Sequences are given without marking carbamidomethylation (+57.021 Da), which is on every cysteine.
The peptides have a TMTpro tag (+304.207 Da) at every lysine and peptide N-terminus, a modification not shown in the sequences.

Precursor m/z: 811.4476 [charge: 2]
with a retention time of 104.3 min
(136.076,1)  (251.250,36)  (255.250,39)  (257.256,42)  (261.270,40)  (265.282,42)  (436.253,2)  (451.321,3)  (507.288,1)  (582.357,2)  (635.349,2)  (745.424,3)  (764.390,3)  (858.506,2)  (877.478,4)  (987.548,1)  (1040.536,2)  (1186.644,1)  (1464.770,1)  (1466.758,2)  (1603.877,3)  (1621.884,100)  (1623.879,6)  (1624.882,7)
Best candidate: MAQELYMK
Confidence: highly likely
Theoretical neutral mass: 1620.8865 Da
Mass error: -3.6 ppm
Matched intensity: 37%
Bond coverage: 7 of 7
Residues whose order the peaks leave open: none
Interpreted peaks: 136.076 = imm(Y) | 436.253 = b1 | 451.321 = y1 | 507.288 = b2 | 582.357 = y2 | 635.349 = b3 | 745.424 = y3 | 764.390 = b4 | 858.506 = y4 | 877.478 = b5 | 987.548 = y5 | 1040.536 = b6 | 1186.644 = y7 | 1621.884 = prec

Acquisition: Organism(s): Cricetulus griseus. Experimental condition: run type: fraction series; strain: CHO-K1 GS; material: cells; extract: tryptic peptides, high pH reversed-phase fraction; fraction: fraction 3. Protease: trypsin. Instrument of acquisition: timsTOF Pro.